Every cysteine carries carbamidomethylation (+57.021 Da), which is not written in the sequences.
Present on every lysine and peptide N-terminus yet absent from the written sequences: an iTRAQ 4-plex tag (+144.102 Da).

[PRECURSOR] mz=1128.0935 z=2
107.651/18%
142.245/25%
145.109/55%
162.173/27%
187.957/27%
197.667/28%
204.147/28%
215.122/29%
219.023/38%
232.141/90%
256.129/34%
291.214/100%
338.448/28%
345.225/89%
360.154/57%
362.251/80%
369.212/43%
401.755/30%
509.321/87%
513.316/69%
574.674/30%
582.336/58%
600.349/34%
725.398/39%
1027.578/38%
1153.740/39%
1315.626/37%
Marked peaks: {"intact tag": 145.109, "a1": 204.147, "b1": 232.141, "internal PAS": 256.129, "y1": 291.214, "b2": 345.225, "internal PDF": 360.154, "y2": 362.251, "internal LPAS": 369.212, "y3": 509.321, "b4": 513.316, "b5-H2O": 582.336, "b5": 600.349, "y5": 725.398}
Sequence: SLPASLVEPDFVMTDFAK
Confidence: 90%
Other possibilities: nothing close
Mass error: -3.3 ppm
Bond coverage: 8 of 17
Source protein: Ubiquitin-like modifier-activating enzyme 1 (Uba1, Q02053)
Organism: Mus musculus
Precursor neutral mass: 2254.172 Da

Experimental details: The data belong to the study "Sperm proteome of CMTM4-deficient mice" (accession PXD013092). Biological source: Mus musculus. Conditions of this sample: material: sperm; itraq mix: Cmtm4 knockout and wild type. Enzymatic digestion was performed using trypsin. For these measurements the instrument was Q Exactive.